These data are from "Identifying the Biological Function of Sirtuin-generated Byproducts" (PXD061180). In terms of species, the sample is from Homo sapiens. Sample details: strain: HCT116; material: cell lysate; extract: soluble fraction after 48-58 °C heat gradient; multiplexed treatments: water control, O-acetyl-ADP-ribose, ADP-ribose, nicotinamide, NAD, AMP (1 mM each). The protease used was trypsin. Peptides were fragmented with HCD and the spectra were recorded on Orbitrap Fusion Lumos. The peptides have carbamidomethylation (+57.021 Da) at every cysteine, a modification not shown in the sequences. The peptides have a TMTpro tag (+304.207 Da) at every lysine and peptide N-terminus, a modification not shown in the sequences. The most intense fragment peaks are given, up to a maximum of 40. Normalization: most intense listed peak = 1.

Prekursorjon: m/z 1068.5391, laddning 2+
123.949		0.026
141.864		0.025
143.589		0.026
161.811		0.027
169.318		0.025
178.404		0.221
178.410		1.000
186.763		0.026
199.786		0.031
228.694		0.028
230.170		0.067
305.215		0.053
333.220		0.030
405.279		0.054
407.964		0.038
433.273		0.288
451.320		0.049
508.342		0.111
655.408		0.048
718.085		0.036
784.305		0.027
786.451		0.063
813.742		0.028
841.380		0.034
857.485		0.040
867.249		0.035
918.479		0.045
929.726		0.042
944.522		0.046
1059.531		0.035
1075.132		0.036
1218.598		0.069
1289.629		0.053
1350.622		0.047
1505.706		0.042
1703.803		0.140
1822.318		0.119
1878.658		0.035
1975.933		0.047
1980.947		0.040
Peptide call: QPTSEANCSAMFGK
Reliability: 0.99
Theoretical neutral mass: 2135.0637 Da
Error: -0.0 ppm
Protein: Sister chromatid cohesion protein PDS5 homolog A (PDS5A, Q29RF7)
Residues: 525-538
Protein's organism: Homo sapiens
Residues whose order the peaks leave open: P2-T3, S4-E5, N7-C8
Annotation:
451.32 y(1)
508.34 y(2)
655.41 y(3)
786.45 y(4)
857.49 y(5)
944.52 y(6)
1218.60 y(8)
1289.63 y(9)
1505.71 y(11)
1703.80 y(13)
433.27 b(1)
918.48 b(6)
1350.62 b(10)
405.28 a(1)
1059.53 precursor-H2O 2+
305.22 cleaved tag